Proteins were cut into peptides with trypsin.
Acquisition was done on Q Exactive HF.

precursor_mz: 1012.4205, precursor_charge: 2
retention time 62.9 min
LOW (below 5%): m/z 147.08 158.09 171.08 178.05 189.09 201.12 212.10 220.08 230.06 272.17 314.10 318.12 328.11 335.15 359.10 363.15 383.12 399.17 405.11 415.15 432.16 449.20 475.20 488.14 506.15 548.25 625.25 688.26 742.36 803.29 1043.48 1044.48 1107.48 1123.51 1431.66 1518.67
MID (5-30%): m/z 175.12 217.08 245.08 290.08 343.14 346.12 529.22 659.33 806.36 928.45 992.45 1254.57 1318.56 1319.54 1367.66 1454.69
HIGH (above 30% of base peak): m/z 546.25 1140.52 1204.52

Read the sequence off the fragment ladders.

The uncharged mass of the precursor at m/z 1012.4205 (2+) is 2022.826 Da.

In the y series, reading runs from the C-terminus and begins at water plus a proton (19.018):
y1 175.12: +156.10 = R
y2 335.15: +160.03 = C(+57.02)
y3 449.20: +114.05 = N
y4 546.25: +97.05 = P
y5 659.33: +113.08 = L/I
y6 806.36: +147.03 = M(+15.99)
y7 992.45: +186.09 = W
y8 1107.48: +115.03 = D
y9 1204.52: +97.04 = P
y10 1318.56: +114.04 = N
y11 1431.66: +113.10 = L/I
From the last y ion to the intact peptide (MH+): 592.17 = a stretch of undetermined residues

b series | from N-terminus | start H+ (1.007):
b2 217.08: +216.07 = maybe D + T, or E + S; order not shown
b3 346.12: +129.04 = E
b4 506.15: +160.03 = C(+57.02)

Given the precursor mass, the b ion at 506.15 and the y ion at 1431.66 break bonds that are 87.03 apart: S

From these steps alone: [216.07]EC(cam)SLNPDWM(ox)LPNC(cam)R. L = Leu or Ile.

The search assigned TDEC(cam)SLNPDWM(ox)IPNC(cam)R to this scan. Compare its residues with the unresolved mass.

216.07: TD, 216.075 by calculation
Calculated mass 2022.823 Da; observed 2022.826 Da.

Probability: 99%
Peak identities:
y1-17 158.09
y1 175.12
a2 189.09
internal SL 201.12
internal NP 212.10
b2 217.08
internal DE 245.08
internal EC(cam) 290.08
y2-17 318.12
b3-18 328.11
y2 335.15
b3 346.12
internal DEC(cam) 405.11
y3-17 432.16
y3 449.20
internal C(cam)SLN 475.20
b4-18 488.14
b4 506.15
y4-17 529.22
y4 546.25
y5 659.33
b6-18 688.26
b7-17 803.29
y6 806.36
y7-64 928.45
y7 992.45
y8 1107.48
y9-64 1140.52
y9 1204.52
y10-64 1254.57
y10 1318.56
y11 1431.66
y12-64 1454.69
y12 1518.67